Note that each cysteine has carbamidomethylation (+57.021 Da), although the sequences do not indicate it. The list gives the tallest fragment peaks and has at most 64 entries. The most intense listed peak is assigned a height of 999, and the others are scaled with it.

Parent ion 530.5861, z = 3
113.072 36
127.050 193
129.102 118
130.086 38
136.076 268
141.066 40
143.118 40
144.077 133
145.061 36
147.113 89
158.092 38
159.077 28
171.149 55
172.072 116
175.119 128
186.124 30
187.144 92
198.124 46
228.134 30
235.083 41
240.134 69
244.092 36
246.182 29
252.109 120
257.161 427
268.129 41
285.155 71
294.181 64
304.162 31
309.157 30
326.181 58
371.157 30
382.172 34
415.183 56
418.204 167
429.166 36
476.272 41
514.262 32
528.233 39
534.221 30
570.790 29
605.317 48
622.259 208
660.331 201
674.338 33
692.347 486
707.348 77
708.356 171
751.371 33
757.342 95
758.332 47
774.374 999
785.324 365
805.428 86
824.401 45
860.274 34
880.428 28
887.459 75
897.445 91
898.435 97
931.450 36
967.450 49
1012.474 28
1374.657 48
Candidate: NHPSGEYLSEETVK [0.50]; NHPSGEYISEETVK [0.50]
These differ only by I and L, which have the same mass.
Observed mass: 1588.736 Da
Explained peaks, assuming the first:
y(1) 147.11
y(2) 246.18
y(4) 476.27
y(5) 605.32
y(6) 692.35
y(7) 805.43
b(2) 252.11
b(6) 622.26
b(7) 785.32
y(1)-H2O 129.10
y(1)-NH3 130.09
y(6)-H2O 674.34
b(2)-NH3 235.08
internal-PSGE 371.16
internal-PSGEY 534.22
imm Y 136.08

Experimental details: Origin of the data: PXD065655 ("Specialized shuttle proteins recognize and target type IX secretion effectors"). The sample analysed here came from Flavobacterium johnsoniae. Conditions of this sample: strain: CJ1827 (streptomycin-resistant derivative of ATCC 17061); material: cell lysate; medium: Casitone Yeast Extract (CYE); extract: anti-GFP co-immunoprecipitation after DSSO cross-linking. For digestion, trypsin was used. Spectra were acquired on Q Exactive Plus. These are deconvoluted peaks, so an ion of higher charge, the precursor included, can appear at its 1+ m/z.